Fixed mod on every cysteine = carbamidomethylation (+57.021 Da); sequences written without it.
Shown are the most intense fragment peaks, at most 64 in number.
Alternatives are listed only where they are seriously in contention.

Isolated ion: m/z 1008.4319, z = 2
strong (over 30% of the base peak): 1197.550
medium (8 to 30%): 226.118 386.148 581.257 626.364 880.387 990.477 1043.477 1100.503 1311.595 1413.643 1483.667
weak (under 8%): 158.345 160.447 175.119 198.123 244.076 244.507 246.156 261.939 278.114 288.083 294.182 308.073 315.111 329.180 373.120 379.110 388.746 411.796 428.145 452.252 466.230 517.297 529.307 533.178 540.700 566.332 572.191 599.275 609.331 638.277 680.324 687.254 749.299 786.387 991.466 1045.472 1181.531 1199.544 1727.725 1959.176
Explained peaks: y(1) 175.12 | y(2) 246.16 | y(5) 529.31 | y(6) 626.36 | y(7) 786.39 | y(9) 1043.48 | y(10) 1100.50 | y(11) 1197.55 | y(11)^2+ 599.28 | y(12) 1311.60 | y(14) 1483.67 | b(2) 226.12 | b(3) 386.15 | b(4) 533.18 | y(6)-NH3 609.33 | b(6)-H2O 687.25 | a(2) 198.12 | internal CM[Oxidation] 308.07 | internal GPC 315.11 | internal CM[Oxidation]A 379.11 | internal PPSVA 452.25 | internal PGPCC 572.19
What it could be:
1. PQCM[Oxidation]ATNPGPCCPPSVAR - high
Mods: oxidation on M4; Elemental formula: C80H130N26O27S4; Theoretical neutral mass: 2014.8482 Da; Precursor mass error: +0.5 ppm; Matched intensity: 64%; Bonds covered: 12 of 17; Residues whose order the peaks leave open: P1-Q2, A5-T6, P10-C11, P14-V16

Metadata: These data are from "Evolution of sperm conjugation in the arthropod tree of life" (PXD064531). Digest: trypsin. Spectra from Orbitrap Fusion Lumos.